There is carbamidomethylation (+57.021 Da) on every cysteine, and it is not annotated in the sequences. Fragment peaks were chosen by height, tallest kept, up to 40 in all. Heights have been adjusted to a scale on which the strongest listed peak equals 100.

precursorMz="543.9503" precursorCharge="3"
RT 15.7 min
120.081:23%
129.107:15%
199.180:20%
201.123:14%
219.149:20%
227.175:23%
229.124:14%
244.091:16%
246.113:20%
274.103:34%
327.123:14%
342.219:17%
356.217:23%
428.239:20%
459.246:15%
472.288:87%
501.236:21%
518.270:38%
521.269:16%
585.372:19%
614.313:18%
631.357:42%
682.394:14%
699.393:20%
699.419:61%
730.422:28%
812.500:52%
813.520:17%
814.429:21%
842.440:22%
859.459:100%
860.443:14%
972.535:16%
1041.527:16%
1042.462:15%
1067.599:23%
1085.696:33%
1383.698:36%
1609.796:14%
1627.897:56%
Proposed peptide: FVNEVAGVSHLGTSGR
P(correct): 0.60
Other possibilities: none of these 0.40
Fragment ions:
120.081:23% [immonium F]
129.107:15% [unknown]
199.180:20% [unknown]
201.123:14% [unknown]
219.149:20% [a2]
227.175:23% [unknown]
229.124:14% [unknown]
244.091:16% [unknown]
246.113:20% [unknown]
274.103:34% [unknown]
327.123:14% [unknown]
342.219:17% [unknown]
356.217:23% [unknown]
428.239:20% [unknown]
459.246:15% [unknown]
472.288:87% [unknown]
501.236:21% [unknown]
518.270:38% [unknown]
521.269:16% [y11(2+)]
585.372:19% [unknown]
614.313:18% [unknown]
631.357:42% [unknown]
682.394:14% [unknown]
699.393:20% [unknown]
699.419:61% [unknown]
730.422:28% [unknown]
812.500:52% [unknown]
813.520:17% [unknown]
814.429:21% [y8]
842.440:22% [unknown]
859.459:100% [unknown]
860.443:14% [unknown]
972.535:16% [unknown]
1041.527:16% [y11]
1042.462:15% [unknown]
1067.599:23% [unknown]
1085.696:33% [unknown]
1383.698:36% [y14]
1609.796:14% [unknown]
1627.897:56% [unknown]

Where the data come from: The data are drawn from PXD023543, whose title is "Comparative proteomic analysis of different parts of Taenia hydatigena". The sample was obtained from Taenia hydatigena. Cleavage enzyme: trypsin. The mass spectrometer used for acquisition was TripleTOF 5600.